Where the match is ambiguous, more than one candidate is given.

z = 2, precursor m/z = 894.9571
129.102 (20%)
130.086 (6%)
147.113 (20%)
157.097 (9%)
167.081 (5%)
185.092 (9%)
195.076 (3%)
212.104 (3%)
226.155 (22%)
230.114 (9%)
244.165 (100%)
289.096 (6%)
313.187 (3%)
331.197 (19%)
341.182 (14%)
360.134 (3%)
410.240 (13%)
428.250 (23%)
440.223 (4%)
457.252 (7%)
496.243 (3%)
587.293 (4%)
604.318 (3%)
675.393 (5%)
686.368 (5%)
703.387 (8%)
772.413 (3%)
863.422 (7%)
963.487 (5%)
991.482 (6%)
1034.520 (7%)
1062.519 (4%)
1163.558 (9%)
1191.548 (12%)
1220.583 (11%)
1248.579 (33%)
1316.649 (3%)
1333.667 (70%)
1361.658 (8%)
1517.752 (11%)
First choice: AGTARFVC[+57.0215]QAEGIPSPK (confidence 99%)
Molecular formula: C77H125N23O24S | Intensity explained: 93% | Bond coverage: 13 of 16 | Neutral mass: 1787.900 Da | Stretches of unproven order: A1-T3, A4-R5
Assigned peaks:
147.11 y1 +K
244.17 y2 +P
331.20 y3 +S
428.25 y4 +P
230.11 b3 +AGT
457.25 b5 +AR
604.32 b6 +F
703.39 b7 +V
863.42 b8 +C[+57.0215]
991.48 b9 +Q
496.24 b9²⁺
1062.52 b10 +A
1191.55 b11 +E
1248.58 b12 +G
1361.66 b13 +I
129.10 y1-H2O
130.09 y1-NH3
226.16 y2-H2O
313.19 y3-H2O
410.24 y4-H2O
212.10 b3-H2O
440.22 b5-NH3
587.29 b6-NH3
686.37 b7-NH3
675.39 a7
963.49 a9
1034.52 a10
1163.56 a11
1220.58 a12
1333.67 a13
157.10 internal PS-CO
167.08 internal PS-H2O
185.09 internal PS
289.10 internal C[+57.0215]Q
360.13 internal C[+57.0215]QA

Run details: Conditions of this sample: run type: standard. The technique used to fragment the peptides was HCD. These are synthetic peptides, not a digest.